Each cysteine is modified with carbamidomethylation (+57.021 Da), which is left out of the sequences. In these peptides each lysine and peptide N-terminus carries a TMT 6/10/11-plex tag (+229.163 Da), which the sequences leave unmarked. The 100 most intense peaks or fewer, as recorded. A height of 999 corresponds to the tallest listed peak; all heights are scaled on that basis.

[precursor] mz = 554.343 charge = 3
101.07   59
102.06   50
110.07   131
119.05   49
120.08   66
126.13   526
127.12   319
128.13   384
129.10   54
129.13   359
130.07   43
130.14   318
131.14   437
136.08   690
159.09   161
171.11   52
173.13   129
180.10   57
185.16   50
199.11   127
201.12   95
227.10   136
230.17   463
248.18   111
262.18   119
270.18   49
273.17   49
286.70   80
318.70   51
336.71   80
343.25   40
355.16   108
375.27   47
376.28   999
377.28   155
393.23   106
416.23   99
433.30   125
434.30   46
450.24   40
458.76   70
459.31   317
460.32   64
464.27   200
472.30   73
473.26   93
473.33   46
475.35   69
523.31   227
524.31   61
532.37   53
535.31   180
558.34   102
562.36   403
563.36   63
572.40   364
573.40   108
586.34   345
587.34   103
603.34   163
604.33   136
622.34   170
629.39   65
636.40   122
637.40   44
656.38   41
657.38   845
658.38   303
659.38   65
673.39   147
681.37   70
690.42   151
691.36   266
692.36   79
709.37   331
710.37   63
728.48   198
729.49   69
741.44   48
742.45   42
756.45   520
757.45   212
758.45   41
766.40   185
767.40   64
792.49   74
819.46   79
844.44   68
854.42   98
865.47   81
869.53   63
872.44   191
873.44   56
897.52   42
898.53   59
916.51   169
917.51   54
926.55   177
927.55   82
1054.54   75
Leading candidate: ADGLAVIGVLM(ox)K
Reliability: high, 99%
Alternatives: none close
Molecular formula: C69[13C]8H135N15[15N]2O20S
Calculated monoisotopic mass: 1659.9999 Da
Cleavages seen: 10 of 11
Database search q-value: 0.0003
Precursor neutral mass: 1660.007 Da
Fragment annotation: reporter ion at 126.13, reporter ion at 127.12, reporter ion at 128.13, reporter ion at 129.13, reporter ion at 130.14, reporter ion at 131.14, whole tag at 230.17, int(VIG) at 270.18, y3-CH4SO 2+ at 286.70, y3 2+ at 318.70, y1 at 376.28, y1 13C at 377.28, b2 at 416.23, y2-CH4SO at 459.31, y2-CH4SO 13C at 460.32, b3 at 473.26, y2 at 523.31, y2 13C at 524.31, a4 at 558.34, y3-CH4SO at 572.40, y3-CH4SO 13C at 573.40, b4 at 586.34, b4 13C at 587.34, a5 at 629.39, y3 at 636.40, y3 13C at 637.40, b5 at 657.38, b5 13C at 658.38, b5 13C2 at 659.38, y5-CH4SO at 728.48, y5-CH4SO 13C at 729.49, b6 at 756.45, b6 13C at 757.45, b6 13C2 at 758.45, y5 at 792.49, b7 at 869.53, b8 at 926.55, b8 13C at 927.55

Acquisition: Organism of origin: Homo sapiens. The sample: run type: fraction series; material: synovial tissue; mixed groups: rheumatoid arthritis pools and osteoarthritis pools; extract: high pH reversed-phase peptide fraction. Protein cleavage by trypsin. Recorded with HCD fragmentation (instrument: Q Exactive).